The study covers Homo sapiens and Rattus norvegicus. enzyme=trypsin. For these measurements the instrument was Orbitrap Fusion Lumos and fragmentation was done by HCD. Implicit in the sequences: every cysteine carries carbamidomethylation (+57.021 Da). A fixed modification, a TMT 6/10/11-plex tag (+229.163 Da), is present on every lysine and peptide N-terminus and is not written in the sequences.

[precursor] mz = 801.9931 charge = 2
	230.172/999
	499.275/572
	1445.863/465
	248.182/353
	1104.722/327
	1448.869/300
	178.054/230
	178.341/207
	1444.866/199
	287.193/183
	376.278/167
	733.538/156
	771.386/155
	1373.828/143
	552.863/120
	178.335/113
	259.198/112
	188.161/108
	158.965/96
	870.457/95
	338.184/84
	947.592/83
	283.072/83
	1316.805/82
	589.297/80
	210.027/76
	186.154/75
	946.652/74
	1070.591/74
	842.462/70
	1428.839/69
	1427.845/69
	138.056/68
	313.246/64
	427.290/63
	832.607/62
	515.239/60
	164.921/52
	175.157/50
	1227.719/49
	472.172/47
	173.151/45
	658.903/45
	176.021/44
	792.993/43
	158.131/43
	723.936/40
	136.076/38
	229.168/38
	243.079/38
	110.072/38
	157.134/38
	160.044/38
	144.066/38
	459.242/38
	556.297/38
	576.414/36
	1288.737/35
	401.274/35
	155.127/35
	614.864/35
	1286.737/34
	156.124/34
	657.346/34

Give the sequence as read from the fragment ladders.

Precursor record: m/z 801.9931 | charge 2+ | neutral mass 1601.972 Da.

We read the y series from the C-terminus, starting from water plus a proton (19.018):
y1 376.278: +357.260 = K(+229.16)
y2 733.538: +357.260 = K(+229.16)
y3 832.607: +99.069 = V
y4 946.652: +114.045 = N
y6 1104.722: +158.070 = tentatively A + S, or G + T, order unknown
y8 1316.805: +212.083 = tentatively D + P, order unknown
The whole peptide (MH+) lies 286.17 above the last y ion, matching G with the terminal +229.16

Start at 1.007 (a proton) and follow the b series from the N-terminus:
b1 287.193: +286.186 = G with the terminal +229.16
b3 499.275: +212.082 = tentatively D + P, order unknown
b4 556.297: +57.022 = G
b5 657.346: +101.049 = T
b6 771.386: +114.040 = N
b7 870.457: +99.071 = V
b8 1227.719: +357.262 = K(+229.16)
Spacing between the final b ion and MH+ minus water: 357.25 = K(+229.16)

Sequence with mass gaps: G{212.082}GTNVKK.

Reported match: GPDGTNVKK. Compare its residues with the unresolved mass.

The gap of 212.082 is PD, calculated 212.080.
Its calculated mass is 1601.971 Da, and the precursor gives 1601.972.

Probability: 99%
Peak labels: 230.172 cleaved tag; 259.198 a1; 287.193 b1; 376.278 y1; 499.275 b3; 552.863 y6++; 556.297 b4; 657.346 b5; 658.903 y8++; 733.538 y2; 771.386 b6; 792.993 precursor-H2O++; 832.607 y3; 842.462 a7; 870.457 b7; 946.652 y4; 1104.722 y6; 1227.719 b8; 1316.805 y8